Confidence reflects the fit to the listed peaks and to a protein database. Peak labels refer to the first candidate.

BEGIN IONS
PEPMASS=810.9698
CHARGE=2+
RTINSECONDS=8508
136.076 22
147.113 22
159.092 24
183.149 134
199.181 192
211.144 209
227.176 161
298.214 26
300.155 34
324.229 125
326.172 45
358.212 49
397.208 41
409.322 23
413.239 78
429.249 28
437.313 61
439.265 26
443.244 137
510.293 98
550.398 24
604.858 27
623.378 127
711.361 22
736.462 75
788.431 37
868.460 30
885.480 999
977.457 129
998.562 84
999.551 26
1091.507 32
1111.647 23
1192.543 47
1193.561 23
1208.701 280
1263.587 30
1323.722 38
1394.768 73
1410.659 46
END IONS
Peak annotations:
y7: 788.431
y8: 885.480
y8(2+): 443.244
y9: 998.562
y10: 1111.647
y11: 1208.701
y11(2+): 604.858
y12: 1323.722
y13: 1394.768
b2: 227.176
b3: 298.214
b4: 413.239
b5: 510.293
b6: 623.378
b7: 736.462
y8-17: 868.460
a2: 199.181
internal-IAD: 300.155
internal-PLL: 324.229
internal-DPL: 326.172
internal-IADP: 397.208
Candidate: IIADPLLPPQSSTLR
Posterior probability: 99%
PTMs: none
Formula: C73H125N19O22
Precursor mass error: +0.2 ppm
Bond coverage: 7 of 14
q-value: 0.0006
Source protein: Transcription termination factor 3, mitochondrial (MTERF3, Q5ZJC8)
Position in protein: 121-135
Precursor neutral mass: 1619.925 Da
Order not fixed by the main ion series: P9-R15
Another precursor seems to contribute: PLFATNPFDQDVEK (2+, m/z 810.90): y1 147.113, b2 211.144, b3 358.212, b4 429.249, y8 977.457, y9 1091.507, y10 1192.543, y11 1263.587, y12 1410.659

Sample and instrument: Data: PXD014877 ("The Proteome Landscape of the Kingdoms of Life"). The sample: organism: Gallus gallus; fraction: high-pH fraction 7. The proteins underwent trypsin digestion. Instrument used: Q Exactive. Fragmentation used: HCD.